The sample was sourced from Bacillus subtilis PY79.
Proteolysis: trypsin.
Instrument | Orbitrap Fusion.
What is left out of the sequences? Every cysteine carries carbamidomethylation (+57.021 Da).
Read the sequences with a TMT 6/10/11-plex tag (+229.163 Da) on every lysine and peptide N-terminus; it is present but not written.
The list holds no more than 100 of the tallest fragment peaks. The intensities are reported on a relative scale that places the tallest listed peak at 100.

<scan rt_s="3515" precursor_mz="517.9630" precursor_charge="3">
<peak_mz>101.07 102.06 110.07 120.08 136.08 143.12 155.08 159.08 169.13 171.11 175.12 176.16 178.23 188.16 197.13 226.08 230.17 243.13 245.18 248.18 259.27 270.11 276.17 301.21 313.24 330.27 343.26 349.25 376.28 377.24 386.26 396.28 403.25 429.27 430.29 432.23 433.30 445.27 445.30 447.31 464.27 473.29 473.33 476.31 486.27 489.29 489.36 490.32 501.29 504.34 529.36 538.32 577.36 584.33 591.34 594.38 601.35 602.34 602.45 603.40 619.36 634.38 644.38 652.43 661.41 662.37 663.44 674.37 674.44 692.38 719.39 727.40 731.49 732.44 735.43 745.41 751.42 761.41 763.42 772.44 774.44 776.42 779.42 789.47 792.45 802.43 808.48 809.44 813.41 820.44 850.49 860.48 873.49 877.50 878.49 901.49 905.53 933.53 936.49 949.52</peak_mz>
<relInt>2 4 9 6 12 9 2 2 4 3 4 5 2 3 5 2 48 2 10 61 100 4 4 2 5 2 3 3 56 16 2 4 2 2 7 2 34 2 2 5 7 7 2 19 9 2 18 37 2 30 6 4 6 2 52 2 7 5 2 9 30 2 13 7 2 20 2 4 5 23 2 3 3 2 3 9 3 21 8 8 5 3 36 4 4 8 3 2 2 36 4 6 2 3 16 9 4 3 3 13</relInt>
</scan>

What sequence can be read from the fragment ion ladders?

The precursor, m/z 517.9630 with charge state 3+, has neutral mass 1550.867 Da.

y series, reading in from the C-terminus, initial value water plus a proton (19.018):
y1 376.28: +357.26 = K(+229.16)
y2 490.32: +114.04 = N
y3 619.36: +129.04 = E
y4 732.44: +113.08 = L/I
y5 789.47: +57.03 = G
What remains between the final y ion and the whole peptide (MH+)? 762.40 = a stretch that the mass alone does not identify

b ladder from the N-terminus, baseline proton = 1.007:
b1 377.24: +376.23 = F with the terminal +229.16
b2 476.31: +99.07 = V
b3 591.34: +115.03 = possibly D
b4 662.37: +71.03 = A
b5 763.42: +101.05 = T
b6 820.44: +57.02 = G
b7 933.53: +113.09 = L/I
Remainder from the last b ion to MH+ minus water: 600.33 = a stretch that the mass alone does not identify

Together the steps give FV[gap 115.03]ATGLENK, with each open stretch written as its mass. Any L could be I.

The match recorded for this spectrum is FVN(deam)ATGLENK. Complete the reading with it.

N(deam) accounts for the 115.03 gap (calc. 115.027).
Total: 1550.871 Da calculated, 1550.867 Da from the precursor.

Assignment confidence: confident
Assignments:
376.28	y1
490.32	y2
619.36	y3
732.44	y4
789.47	y5
377.24	b1
476.31	b2
591.34	b3
662.37	b4
763.42	b5
820.44	b6
933.53	b7
473.29	y2-NH3
601.35	y3-H2O
772.44	y5-NH3
873.49	y6-NH3
745.41	b5-H2O
802.43	b6-H2O
349.25	a1
634.38	a4
735.43	a5
792.45	a6
905.53	a7
102.06	immonium E
120.08	immonium F
230.17	tag ion